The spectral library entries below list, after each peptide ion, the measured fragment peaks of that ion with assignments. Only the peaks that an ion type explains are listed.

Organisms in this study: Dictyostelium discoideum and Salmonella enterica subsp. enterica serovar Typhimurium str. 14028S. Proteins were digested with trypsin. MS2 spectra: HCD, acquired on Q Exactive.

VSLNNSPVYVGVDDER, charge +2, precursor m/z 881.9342
136.075/3 "Y immonium"
159.112/2 "a2"
169.096/2 "b2-H2O"
173.128/3 "int(SL-CO)"
175.118/10 "y1"
187.107/10 "b2"
197.128/2 "int(PV)"
201.122/5 "int(SL)"
228.133/6 "int(LN)"
229.092/12 "int(NN)"
282.180/10 "b3-H2O"
298.113/2 "int(NNS-H2O)"
304.160/35 "y2"
315.165/3 "int(SLN)"
316.122/6 "int(NNS)"
360.191/2 "int(PVY)"
414.231/5 "b4"
419.186/9 "y3"
429.208/6 "int(SLNN)"
511.246/3 "b5-NH3"
528.273/3 "b5"
534.211/9 "y4"
574.779/2 "y10²⁺"
597.297/2 "b6-H2O"
598.281/8 "b6-NH3"
615.305/5 "b6"
633.282/3 "y5"
690.301/57 "y6"
695.333/2 "b7-NH3"
723.830/2 "y13-NH3²⁺"
789.369/26 "y7"
952.430/35 "y8"
1148.553/100 "y10"
1235.583/26 "y11"
Confidence: 99%

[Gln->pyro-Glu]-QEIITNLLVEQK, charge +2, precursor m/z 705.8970
129.102/28 "y1-H2O"
130.086/10 "y1-NH3"
147.112/34 "y1"
215.138/22 "int(IT)"
216.097/10 "int(TN)"
228.132/9 "int(NL)"
257.159/6 "y2-H2O"
258.144/26 "y2-NH3"
275.170/34 "y2"
326.168/24 "a3"
329.179/28 "int(ITN)"
341.217/7 "int(NLL)"
354.166/52 "b3"
386.201/55 "y3-H2O"
404.213/46 "y3"
439.251/27 "a4"
442.263/11 "int(IITN)"
467.247/30 "b4"
503.280/59 "y4"
550.287/12 "b5-H2O"
568.293/26 "b5"
616.361/50 "y5"
664.326/8 "b6-H2O"
665.313/8 "b6-NH3"
729.436/25 "y6"
795.424/67 "b7"
843.493/43 "y7"
944.537/100 "y8"
1057.615/9 "y9"
Confidence: 99%

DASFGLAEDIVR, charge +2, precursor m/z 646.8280
120.081/83 "F immonium"
143.117/4 "int(GL-CO)"
159.076/32 "a2"
171.112/3 "int(GL)"
175.119/24 "y1"
187.071/36 "b2"
207.112/27 "int(SF-CO)"
235.106/12 "int(SF)"
242.147/3 "int(GLA)"
246.107/5 "a3"
256.092/28 "b3-H2O"
274.101/24 "b3"
274.186/4 "y2"
292.128/11 "int(SFG)"
318.177/3 "int(FGL)"
387.271/15 "y3"
403.161/3 "b4-H2O"
502.295/16 "y4"
631.340/26 "y5"
702.375/74 "y6"
815.460/28 "y7"
872.479/100 "y8"
1019.548/25 "y9"
1106.572/12 "y10"
Confidence: 99%

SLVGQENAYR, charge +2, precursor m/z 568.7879
101.071/8 "Q immonium"
112.087/2 "R-NH3 immonium"
129.102/14 "int(VG-CO)"
136.075/16 "Y immonium"
157.097/7 "int(VG)"
173.128/99 "a2"
175.119/16 "y1"
183.112/2 "b2-H2O"
186.086/2 "int(GQ)"
201.123/78 "b2"
285.155/2 "int(VGQ)"
300.191/6 "b3"
321.158/1 "y2-NH3"
338.182/6 "y2"
381.680/3 "y6-H2O²⁺"
390.683/2 "y6²⁺"
409.217/2 "y3"
410.681/3 "y7-NH3²⁺"
468.729/3 "y8²⁺"
506.238/3 "y4-NH3"
523.263/14 "y4"
652.304/26 "y5"
763.329/2 "y6-NH3"
780.361/14 "y6"
820.353/9 "y7-NH3"
837.383/100 "y7"
919.425/2 "y8-NH3"
936.451/52 "y8"
Confidence: 99%

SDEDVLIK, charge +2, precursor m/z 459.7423
102.055/21 "E immonium"
129.102/47 "y1-H2O"
130.086/48 "y1-NH3"
147.112/80 "y1"
175.071/100 "a2"
185.055/10 "b2-H2O"
185.164/7 "int(VL-CO)"
187.108/10 "int(DV-CO)"
199.180/39 "int(LI-CO)"
203.066/99 "b2"
213.159/13 "int(VL)"
215.102/13 "int(DV)"
217.081/22 "int(DE-CO)"
227.065/7 "int(DE-H2O)"
227.175/21 "int(LI)"
242.186/9 "y2-H2O"
245.076/32 "int(DE)"
260.196/66 "y2"
314.098/7 "b3-H2O"
326.134/12 "int(EDV-H2O)"
328.186/30 "int(DVL)"
332.108/6 "b3"
344.144/51 "int(EDV)"
360.103/16 "int(DED)"
373.280/41 "y3"
429.124/9 "b4-H2O"
447.135/12 "b4"
457.228/36 "int(EDVL)"
472.348/39 "y4"
546.202/7 "b5"
587.375/45 "y5"
698.406/24 "y6-H2O"
716.417/82 "y6"
831.444/33 "y7"
Confidence: 99%

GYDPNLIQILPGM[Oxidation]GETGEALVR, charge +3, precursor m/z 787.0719
101.071/4 "Q immonium"
102.054/3 "E immonium"
136.075/18 "Y immonium"
155.080/9 "int(PG)"
159.076/4 "int(TG)"
175.118/16 "y1"
193.096/17 "a2"
199.179/5 "int(LI-CO)"
212.102/25 "int(PN)"
214.154/11 "int(IQ-CO)"
221.090/11 "b2"
227.175/4 "int(LI)"
242.148/29 "int(IQ)"
302.115/11 "int(PGM[Oxidation])"
325.185/32 "int(PNL)"
336.115/5 "b3"
355.232/21 "int(LIQ)"
359.135/4 "int(PGM[Oxidation]G)"
387.268/4 "y3"
438.268/5 "int(PNLI)"
458.304/6 "y4"
468.316/3 "int(LIQI)"
488.177/11 "int(PGM[Oxidation]GE)"
539.754/3 "y10²⁺"
566.324/9 "int(PNLIQ)"
584.799/32 "y12-CH4SO²⁺"
607.791/5 "y12-H2O²⁺"
616.796/100 "y12²⁺"
641.336/9 "y13-CH4SO²⁺"
643.271/4 "b6-NH3"
644.372/16 "y6"
660.290/17 "b6"
673.335/14 "y13²⁺"
673.838/16 "y13²⁺ iso1"
679.403/9 "int(PNLIQI)"
745.417/30 "y7"
773.373/11 "b7"
784.901/4 "y15-H2O²⁺"
884.413/5 "b8-NH3"
901.427/12 "b8"
931.478/25 "y9"
1014.519/16 "b9"
1071.535/5 "y11-CH4SO"
1135.519/13 "y11"
1168.591/32 "y12-CH4SO"
1232.588/43 "y12"
Confidence: 99%